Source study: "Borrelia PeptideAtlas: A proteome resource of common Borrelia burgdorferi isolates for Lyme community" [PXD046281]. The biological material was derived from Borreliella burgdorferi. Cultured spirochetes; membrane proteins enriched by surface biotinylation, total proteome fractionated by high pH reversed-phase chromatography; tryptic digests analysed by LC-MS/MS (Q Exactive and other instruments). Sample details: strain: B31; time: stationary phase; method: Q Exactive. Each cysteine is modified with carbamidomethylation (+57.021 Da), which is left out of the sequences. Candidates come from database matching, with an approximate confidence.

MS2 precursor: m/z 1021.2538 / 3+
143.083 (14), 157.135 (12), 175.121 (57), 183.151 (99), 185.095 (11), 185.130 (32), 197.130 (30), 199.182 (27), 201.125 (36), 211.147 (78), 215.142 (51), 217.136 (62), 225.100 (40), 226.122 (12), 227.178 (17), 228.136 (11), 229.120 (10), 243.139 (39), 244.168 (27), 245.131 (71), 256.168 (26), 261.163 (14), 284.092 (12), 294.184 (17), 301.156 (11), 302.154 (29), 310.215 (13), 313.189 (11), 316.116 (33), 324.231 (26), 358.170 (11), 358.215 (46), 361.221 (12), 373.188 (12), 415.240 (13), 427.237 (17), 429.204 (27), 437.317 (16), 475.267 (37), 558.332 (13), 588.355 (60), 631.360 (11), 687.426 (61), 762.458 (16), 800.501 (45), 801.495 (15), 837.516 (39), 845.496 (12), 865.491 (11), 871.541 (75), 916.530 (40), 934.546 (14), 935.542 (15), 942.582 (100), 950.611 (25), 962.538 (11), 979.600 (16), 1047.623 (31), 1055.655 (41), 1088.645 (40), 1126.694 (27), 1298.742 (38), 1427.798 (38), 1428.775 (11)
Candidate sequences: unknown